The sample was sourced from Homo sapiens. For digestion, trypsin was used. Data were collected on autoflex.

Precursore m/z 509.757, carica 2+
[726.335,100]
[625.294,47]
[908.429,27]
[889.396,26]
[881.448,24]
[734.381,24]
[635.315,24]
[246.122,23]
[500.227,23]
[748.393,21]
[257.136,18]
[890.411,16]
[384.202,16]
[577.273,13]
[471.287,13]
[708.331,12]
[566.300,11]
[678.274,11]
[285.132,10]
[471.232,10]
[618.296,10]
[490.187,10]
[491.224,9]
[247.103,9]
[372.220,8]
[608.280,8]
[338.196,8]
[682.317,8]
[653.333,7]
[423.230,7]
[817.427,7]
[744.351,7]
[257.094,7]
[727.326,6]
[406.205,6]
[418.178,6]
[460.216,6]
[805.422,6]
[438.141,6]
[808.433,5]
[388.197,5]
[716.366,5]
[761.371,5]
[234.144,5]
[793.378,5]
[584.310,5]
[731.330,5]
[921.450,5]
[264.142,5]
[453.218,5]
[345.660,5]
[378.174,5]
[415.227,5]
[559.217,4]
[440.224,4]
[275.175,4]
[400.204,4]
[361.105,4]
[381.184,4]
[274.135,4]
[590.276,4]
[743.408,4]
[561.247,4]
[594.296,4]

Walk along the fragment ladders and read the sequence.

Neutral precursor mass: 1017.499 Da, from m/z 509.757 at charge 2+.

Start at 19.018 (water plus a proton) and follow the y series from the C-terminus:
y2 275.175: +256.157 = possibly K + Q (order not shown)
y? 635.315: +360.140 = a stretch that the mass alone does not identify
y? 734.381: +99.066 = V
y? 881.448: +147.067 = F
Remainder from the last y ion to MH+: 137.06 = H

In the b series, reading runs from the N-terminus and begins at a proton (1.007):
b2 285.132: +284.125 = possibly F + H (order not shown)
b3 384.202: +99.070 = V
b4 471.232: +87.030 = S
b5 584.310: +113.078 = L/I
b6 744.351: +160.041 = C(+57.02)
Last b ion to MH+ minus water: 256.15 = possibly K + Q (order not shown)

What the steps support is HFVSLC[+57.0215]<256.157>; they leave the rest open. Mass does not tell L from I, so L stands for either.

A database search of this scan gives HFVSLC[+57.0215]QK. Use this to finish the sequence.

256.157: QK, 256.154 by calculation
The whole peptide comes to 1017.507 Da, against 1017.499 measured.

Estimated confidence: high
Annotation: 726.335 is b6-H2O, 881.448 is y7, 734.381 is y6, 635.315 is y5, 257.136 is a2, 384.202 is b3, 566.300 is b5-H2O, 285.132 is b2, 471.232 is b4, 618.296 is y5-NH3, 744.351 is b6, 418.178 is y3-NH3, 460.216 is internal VSLC[+57.0215], 716.366 is y6-H2O, 584.310 is b5, 453.218 is b4-H2O, 275.175 is y2